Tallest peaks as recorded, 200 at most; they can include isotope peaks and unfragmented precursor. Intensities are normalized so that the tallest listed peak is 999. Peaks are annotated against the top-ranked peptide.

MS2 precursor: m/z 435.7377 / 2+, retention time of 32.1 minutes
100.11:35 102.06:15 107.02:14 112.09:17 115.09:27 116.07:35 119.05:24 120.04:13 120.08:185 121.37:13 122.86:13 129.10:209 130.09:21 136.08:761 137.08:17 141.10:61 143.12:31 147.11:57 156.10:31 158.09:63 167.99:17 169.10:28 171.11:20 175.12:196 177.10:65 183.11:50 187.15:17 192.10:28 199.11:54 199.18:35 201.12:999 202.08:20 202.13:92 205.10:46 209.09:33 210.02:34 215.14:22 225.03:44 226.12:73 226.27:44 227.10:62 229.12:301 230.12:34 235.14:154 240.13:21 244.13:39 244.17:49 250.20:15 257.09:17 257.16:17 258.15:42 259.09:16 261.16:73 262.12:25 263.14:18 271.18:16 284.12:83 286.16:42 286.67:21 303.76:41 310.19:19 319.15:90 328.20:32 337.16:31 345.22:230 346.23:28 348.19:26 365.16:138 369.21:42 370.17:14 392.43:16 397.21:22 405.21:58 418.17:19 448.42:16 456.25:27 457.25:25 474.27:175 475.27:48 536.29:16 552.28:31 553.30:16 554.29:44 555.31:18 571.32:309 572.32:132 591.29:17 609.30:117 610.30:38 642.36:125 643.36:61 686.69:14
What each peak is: 102.06 (imm E), 112.09 (imm R-NH3), 141.10 (int. AP-CO), 143.12 (int. GI-CO), 158.09 (y1-NH3), 169.10 (int. AP), 171.11 (int. GI), 175.12 (y1), 199.11 (int. PE-CO), 201.12 (a2), 202.13 (a2 iso1), 209.09 (int. PE-H2O), 227.10 (int. PE), 229.12 (b2), 230.12 (b2 iso1), 271.18 (y2-NH3), 284.12 (int. PEG), 286.16 (y5++), 286.67 (y5++ iso1), 328.20 (y3-NH3), 345.22 (y3), 346.23 (y3 iso1), 369.21 (a4), 397.21 (b4), 456.25 (y4-H2O), 474.27 (y4), 475.27 (y4 iso1), 554.29 (y5-NH3), 571.32 (y5), 572.32 (y5 iso1), 642.36 (y6), 643.36 (y6 iso1)
Putative peptide: DLAPEGIR 0.95
Modifications: none; Elemental formula: C37H63N11O13; Mass error: +0.2 ppm; Intensity explained: 52%; Cleavages seen: 5 of 7; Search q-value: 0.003; From protein: Dehydrogenase/reductase 4 (Dhrs4, Q9VRJ4); Taxon: Drosophila melanogaster

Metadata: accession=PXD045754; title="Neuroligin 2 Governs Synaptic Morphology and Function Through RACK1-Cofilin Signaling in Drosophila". Organism(s): Drosophila melanogaster. Experimental condition: extract: affinity pull-down. Digest: trypsin. Fragmentation: HCD; instrument: Q Exactive.